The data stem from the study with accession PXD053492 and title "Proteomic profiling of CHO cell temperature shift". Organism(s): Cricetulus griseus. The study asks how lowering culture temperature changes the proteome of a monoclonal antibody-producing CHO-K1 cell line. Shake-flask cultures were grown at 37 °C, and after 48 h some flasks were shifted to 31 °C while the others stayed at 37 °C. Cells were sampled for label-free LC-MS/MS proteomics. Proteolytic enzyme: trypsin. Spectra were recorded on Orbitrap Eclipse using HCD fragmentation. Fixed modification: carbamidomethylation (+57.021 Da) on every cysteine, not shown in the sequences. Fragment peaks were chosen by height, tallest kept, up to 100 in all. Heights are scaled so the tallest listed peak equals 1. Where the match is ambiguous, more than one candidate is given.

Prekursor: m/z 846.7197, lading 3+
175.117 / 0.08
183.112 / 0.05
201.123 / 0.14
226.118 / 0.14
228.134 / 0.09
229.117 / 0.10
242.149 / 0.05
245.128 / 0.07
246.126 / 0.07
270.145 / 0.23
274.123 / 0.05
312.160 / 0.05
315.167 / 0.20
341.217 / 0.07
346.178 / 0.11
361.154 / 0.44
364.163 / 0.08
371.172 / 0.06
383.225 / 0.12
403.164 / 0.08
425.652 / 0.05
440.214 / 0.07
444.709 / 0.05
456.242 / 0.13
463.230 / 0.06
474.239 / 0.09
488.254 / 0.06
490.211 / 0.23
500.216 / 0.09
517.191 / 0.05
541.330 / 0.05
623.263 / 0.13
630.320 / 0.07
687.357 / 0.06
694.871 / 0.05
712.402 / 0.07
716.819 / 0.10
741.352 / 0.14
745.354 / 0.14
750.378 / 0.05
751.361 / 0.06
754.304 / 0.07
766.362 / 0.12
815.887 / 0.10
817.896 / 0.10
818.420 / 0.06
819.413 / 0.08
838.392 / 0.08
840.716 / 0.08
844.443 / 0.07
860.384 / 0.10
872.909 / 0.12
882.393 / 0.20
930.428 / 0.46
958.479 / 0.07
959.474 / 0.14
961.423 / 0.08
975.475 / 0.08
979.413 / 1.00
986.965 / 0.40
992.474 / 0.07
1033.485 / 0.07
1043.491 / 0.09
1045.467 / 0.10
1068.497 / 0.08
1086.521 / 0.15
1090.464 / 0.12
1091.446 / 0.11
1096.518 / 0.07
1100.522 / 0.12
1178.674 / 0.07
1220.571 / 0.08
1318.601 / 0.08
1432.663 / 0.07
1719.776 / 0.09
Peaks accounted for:
364.163	y3
463.230	y4
623.263	y5
754.304	y6
979.413	y9
490.211	y9^2
1220.571	y11
1719.776	y15
860.384	y15^2
201.123	b2
361.154	b3
474.239	b4
819.413	b7
1318.601	b11
1090.464	y10-NH3
183.112	b2-H2O
840.716	parent-H2O^3
226.118	internal-PGA
346.178	internal-PFT
371.172	internal-CIP
403.164	internal-LCE
500.216	internal-PLCE
517.191	internal-PGAMC
ID: SLCIPFTPLCELQPGAMCVCGK
Chance of being right: 0.90
Elemental formula: C108H176N28O32S5 | Theoretical neutral mass: 2537.1609 Da | Mass error: -9.3 ppm | Share of listed intensity explained: 39% | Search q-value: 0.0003 | Neutral mass: 2537.137 Da | Residues whose order the peaks leave open: S1-L2, P5-T7, P8-E11, L12-Q13, P14-A16, C20-K22